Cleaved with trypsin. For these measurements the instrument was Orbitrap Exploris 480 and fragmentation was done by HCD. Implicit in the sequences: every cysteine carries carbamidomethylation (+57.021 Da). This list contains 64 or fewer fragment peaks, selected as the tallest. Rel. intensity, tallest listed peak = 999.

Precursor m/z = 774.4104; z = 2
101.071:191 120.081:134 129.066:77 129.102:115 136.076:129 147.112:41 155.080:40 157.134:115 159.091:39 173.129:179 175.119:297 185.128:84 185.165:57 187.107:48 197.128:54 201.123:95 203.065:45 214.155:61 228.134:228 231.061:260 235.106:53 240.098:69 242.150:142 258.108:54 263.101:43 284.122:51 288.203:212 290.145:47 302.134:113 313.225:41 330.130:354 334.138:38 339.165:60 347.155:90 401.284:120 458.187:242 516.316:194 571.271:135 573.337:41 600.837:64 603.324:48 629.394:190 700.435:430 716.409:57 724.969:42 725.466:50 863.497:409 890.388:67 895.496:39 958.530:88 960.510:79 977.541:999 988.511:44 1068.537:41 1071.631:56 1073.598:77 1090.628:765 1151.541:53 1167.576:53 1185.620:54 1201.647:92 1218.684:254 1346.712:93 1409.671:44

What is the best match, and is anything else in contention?
DDVQLNYALDLLR, 99%

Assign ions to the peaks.
977.541 → y8
1090.628 → y9
700.435 → y6
863.497 → y7
330.130 → b3
175.119 → y1
231.061 → b2
1218.684 → y10
458.187 → b4
228.134 → internal VQ
288.203 → y2
516.316 → y4
101.071 → Imm-Q
629.394 → y5
242.150 → internal QL
571.271 → b5
136.076 → Imm-Y
401.284 → y3
157.134 → internal AL-CO
302.134 → a3
1201.647 → y10-NH3
185.128 → internal AL
960.510 → y8-NH3
1073.598 → y9-NH3
600.837 → y10-H2O++
214.155 → internal QL-CO
235.106 → internal YA
203.065 → a2